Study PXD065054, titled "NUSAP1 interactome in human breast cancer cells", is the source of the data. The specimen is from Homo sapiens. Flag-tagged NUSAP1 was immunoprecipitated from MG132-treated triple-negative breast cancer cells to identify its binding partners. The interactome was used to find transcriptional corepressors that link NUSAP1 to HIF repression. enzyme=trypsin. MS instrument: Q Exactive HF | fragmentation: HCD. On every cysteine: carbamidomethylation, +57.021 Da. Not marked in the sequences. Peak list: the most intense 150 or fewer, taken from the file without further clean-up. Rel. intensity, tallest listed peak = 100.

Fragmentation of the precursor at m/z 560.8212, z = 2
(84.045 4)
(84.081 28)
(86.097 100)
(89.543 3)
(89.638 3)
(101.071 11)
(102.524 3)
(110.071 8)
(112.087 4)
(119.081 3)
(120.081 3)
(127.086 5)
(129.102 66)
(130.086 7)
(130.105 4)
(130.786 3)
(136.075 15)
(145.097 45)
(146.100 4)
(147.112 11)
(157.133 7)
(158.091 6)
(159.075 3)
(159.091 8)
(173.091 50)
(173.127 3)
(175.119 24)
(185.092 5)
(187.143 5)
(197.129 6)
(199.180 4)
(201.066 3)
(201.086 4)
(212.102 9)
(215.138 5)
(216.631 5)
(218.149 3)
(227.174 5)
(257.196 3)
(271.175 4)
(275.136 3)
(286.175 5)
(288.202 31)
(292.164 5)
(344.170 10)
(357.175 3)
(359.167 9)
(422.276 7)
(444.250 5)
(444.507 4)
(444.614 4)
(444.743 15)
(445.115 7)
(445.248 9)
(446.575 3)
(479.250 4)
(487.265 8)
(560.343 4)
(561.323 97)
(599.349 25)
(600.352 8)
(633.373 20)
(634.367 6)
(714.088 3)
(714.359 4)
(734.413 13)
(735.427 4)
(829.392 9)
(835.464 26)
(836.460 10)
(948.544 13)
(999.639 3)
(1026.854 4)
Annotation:
imm K-NH3: 84.081
imm L/I: 86.097
imm F: 120.081
y1-H2O: 129.102
y1-NH3: 130.086
y1-H2O M+1: 130.105
a2: 145.097
a2 M+1: 146.100
y1: 147.112
b2: 173.091
internal IT-CO: 187.143
internal IT-H2O: 197.129
internal PN: 212.102
internal IT: 215.138
y2-H2O: 257.196
b3: 286.175
internal PNF: 359.167
y3: 422.276
b9-NH3++: 479.250
internal PNFK: 487.265
y5: 633.373
y6: 734.413
y7: 835.464
y7 M+1: 836.460
y8: 948.544
Interpretation: TAITTPNFKK, very high, 99%
PTMs: none | Formula: C51H85N13O15 | Theoretical neutral mass: 1119.6288 Da | Backbone bonds with an ion: 6 of 9 | From protein: Nucleolar and spindle-associated protein 1 (NUSAP1, Q9BXS6) | Position in protein: 178-187 | Precursor neutral mass: 1119.628 Da